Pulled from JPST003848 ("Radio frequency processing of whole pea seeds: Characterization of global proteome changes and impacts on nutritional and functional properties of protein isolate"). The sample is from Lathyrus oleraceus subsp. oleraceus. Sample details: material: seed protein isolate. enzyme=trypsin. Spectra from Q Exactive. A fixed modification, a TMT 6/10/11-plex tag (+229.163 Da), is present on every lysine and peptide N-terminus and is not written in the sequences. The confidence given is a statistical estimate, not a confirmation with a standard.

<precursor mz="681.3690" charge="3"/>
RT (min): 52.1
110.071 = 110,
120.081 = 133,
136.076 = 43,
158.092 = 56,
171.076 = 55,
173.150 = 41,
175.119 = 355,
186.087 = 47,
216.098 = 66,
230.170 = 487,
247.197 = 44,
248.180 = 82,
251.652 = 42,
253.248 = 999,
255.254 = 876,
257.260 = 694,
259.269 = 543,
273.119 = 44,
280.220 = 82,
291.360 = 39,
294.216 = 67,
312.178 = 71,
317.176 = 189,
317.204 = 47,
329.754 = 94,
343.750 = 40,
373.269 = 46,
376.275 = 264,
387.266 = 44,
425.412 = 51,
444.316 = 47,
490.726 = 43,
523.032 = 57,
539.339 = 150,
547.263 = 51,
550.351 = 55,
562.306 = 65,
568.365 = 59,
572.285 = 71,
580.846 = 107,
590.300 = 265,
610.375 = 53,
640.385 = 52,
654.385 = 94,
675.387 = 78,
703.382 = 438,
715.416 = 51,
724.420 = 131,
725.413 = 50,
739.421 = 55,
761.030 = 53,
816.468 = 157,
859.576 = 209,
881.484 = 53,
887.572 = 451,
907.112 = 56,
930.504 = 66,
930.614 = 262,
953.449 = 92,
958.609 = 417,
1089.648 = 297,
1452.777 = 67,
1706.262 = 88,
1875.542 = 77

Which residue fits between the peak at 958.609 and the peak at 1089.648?
Observed 131.039, residue mass 131.040, matched to methionine (M).

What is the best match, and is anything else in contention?
KVSNAMAFSTAWDR (confidence 0.99)

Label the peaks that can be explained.
y1 175.12; y4 547.26; y8 953.45; b1++ 294.22; b2++ 343.75; b3++ 387.27; b4 887.57; b5 958.61; b6 1089.65; b7++ 580.85; b8++ 654.39; y1-NH3 158.09; y2-NH3 273.12; b10-H2O++ 739.42; a4 859.58; a5 930.61; imm F 120.08; intact tag 230.17

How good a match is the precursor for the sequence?
The theoretical m/z is 681.3680, which gives an error of +1.5 ppm.

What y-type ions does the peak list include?
y1, y4 and y8.